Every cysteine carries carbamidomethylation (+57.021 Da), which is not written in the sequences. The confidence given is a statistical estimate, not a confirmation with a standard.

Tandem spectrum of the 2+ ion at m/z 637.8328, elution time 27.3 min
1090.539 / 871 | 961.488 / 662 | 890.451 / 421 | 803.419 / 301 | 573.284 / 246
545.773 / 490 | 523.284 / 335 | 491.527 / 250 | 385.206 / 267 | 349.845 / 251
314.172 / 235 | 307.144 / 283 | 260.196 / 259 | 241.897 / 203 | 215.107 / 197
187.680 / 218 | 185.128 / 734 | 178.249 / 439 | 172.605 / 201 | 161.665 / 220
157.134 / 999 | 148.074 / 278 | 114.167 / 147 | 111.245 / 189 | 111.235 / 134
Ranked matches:
#1 AIEASGNKDELK, 0.90
Elemental formula: C53H91N15O21; Precursor mass error: -0.3 ppm; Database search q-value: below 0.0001
Assignments: 260.20 [y2]; 803.42 [y7]; 890.45 [y8]; 961.49 [y9]; 1090.54 [y10]; 545.77 [y10²⁺]; 185.13 [b2]; 314.17 [b3]; 385.21 [b4]; 157.13 [a2]

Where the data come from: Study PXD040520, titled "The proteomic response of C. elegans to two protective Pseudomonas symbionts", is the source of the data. The specimen is from Caenorhabditis elegans. The sample: material: whole body; genotype: wild type; treatment: Escherichia coli OP50 (control); time: 12 h post L4 (young adult); medium: peptone-free medium plates. Protease: trypsin. Instrument used: Orbitrap Fusion Lumos. Fragmentation used: HCD.